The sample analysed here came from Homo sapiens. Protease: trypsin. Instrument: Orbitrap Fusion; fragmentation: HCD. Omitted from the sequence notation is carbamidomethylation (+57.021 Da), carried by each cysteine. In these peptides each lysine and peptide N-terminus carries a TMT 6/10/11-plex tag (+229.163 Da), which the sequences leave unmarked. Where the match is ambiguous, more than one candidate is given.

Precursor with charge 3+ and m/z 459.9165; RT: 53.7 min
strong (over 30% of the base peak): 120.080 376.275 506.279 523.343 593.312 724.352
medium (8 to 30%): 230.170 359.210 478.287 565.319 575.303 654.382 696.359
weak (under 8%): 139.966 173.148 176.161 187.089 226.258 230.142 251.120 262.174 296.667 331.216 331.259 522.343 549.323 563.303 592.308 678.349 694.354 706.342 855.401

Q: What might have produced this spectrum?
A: EFSMMFK (0.99)

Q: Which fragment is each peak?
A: 120.080 imm(F), 230.170 cleaved tag, 262.174 y2^2, 331.216 a1, 359.210 b1, 376.275 y1, 478.287 a2, 506.279 b2, 523.343 y2, 565.319 a3, 575.303 b3-H2O, 593.312 b3, 654.382 y3, 696.359 a4, 706.342 b4-H2O, 724.352 b4

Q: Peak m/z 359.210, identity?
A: The peak at m/z 359.210 comes from b1, that is, the first residue (E), charge 1+.

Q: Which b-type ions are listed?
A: b1, b2, b3 and b4.

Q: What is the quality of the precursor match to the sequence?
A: Calc. m/z 459.9152, error +2.8 ppm.

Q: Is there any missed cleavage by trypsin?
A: None present.